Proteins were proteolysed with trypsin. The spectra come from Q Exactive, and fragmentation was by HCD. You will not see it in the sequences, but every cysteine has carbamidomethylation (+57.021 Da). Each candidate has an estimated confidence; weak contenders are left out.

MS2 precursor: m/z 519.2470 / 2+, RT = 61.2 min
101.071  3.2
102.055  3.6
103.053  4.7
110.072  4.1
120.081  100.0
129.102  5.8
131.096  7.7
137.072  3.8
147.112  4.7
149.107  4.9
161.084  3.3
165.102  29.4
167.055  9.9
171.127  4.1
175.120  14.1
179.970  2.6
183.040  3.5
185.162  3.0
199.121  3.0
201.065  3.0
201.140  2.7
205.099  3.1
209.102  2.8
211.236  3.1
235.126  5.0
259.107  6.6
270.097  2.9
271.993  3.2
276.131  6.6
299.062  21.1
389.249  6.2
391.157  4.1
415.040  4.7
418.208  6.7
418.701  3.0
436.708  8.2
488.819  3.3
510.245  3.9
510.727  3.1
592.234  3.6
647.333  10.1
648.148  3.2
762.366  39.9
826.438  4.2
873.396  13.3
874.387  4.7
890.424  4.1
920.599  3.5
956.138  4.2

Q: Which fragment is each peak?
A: y1 (175.120), y3 (389.249), y5 (647.333), y6 (762.366), y7 (890.424), b2 (276.131), b3 (391.157), y7-NH3 (873.396), y7-H2O 2+ (436.708), b2-NH3 (259.107), precursor-H2O 2+ (510.245), precursor-NH3 2+ (510.727), imm Q (101.071), imm E (102.055), imm F (120.081)

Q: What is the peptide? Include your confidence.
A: FQDEETIR
Probability: 0.98

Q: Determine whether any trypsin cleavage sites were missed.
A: None were missed.

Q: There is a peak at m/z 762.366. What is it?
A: The peak at m/z 762.366 comes from y6, that is, the last 6 residues (DEETIR), charge 1+.

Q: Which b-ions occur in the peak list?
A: b2 and b3.